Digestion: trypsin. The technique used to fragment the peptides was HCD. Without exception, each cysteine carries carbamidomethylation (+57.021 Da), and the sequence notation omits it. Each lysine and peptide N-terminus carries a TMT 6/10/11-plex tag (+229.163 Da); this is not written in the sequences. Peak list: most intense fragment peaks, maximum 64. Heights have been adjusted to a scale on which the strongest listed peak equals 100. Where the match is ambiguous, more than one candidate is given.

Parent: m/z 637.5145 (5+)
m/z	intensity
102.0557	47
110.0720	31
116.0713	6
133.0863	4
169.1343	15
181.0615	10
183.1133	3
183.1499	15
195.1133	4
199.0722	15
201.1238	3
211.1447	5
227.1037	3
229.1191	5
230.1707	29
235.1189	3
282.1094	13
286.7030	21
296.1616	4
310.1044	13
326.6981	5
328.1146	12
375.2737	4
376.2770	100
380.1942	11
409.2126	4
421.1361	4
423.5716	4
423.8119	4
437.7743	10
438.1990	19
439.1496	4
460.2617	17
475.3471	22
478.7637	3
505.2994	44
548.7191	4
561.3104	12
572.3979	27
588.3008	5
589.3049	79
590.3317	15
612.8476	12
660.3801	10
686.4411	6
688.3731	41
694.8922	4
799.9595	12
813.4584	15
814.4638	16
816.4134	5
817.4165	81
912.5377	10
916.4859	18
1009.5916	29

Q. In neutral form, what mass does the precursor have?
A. 3182.536 Da, from (m/z − 1.00728) × 5.

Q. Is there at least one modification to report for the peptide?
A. Yes, this peptide carries phosphorylation on S8.

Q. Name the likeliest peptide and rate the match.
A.
1. TEEVEVES(+79.97)EEDPILEHPPENPVK - firm

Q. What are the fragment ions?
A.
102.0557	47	immonium E
110.0720	31	immonium H
116.0713	6	unknown
133.0863	4	unknown
169.1343	15	unknown
181.0615	10	unknown
183.1133	3	unknown
183.1499	15	int(PI-CO)
195.1133	4	int(PP)
199.0722	15	unknown
201.1238	3	int(EV-CO)
211.1447	5	int(PI)
227.1037	3	int(PE)
229.1191	5	int(EV)
230.1707	29	intact tag
235.1189	3	int(HP)
282.1094	13	unknown
286.7030	21	y3++
296.1616	4	unknown
310.1044	13	unknown
326.6981	5	unknown
328.1146	12	unknown
375.2737	4	unknown
376.2770	100	y1
380.1942	11	int(LEH)
409.2126	4	unknown
421.1361	4	unknown
423.5716	4	unknown
423.8119	4	unknown
437.7743	10	unknown
438.1990	19	int(PPEN)
439.1496	4	unknown
460.2617	17	b2
475.3471	22	y2
478.7637	3	unknown
505.2994	44	y7++
548.7191	4	unknown
561.3104	12	a3
572.3979	27	y3
588.3008	5	unknown
589.3049	79	b3
590.3317	15	int(PILEH)
612.8476	12	unknown
660.3801	10	a4
686.4411	6	y4
688.3731	41	b4
694.8922	4	y10++
799.9595	12	y12++
813.4584	15	unknown
814.4638	16	unknown
816.4134	5	unknown
817.4165	81	b5
912.5377	10	y6
916.4859	18	b6
1009.5916	29	y7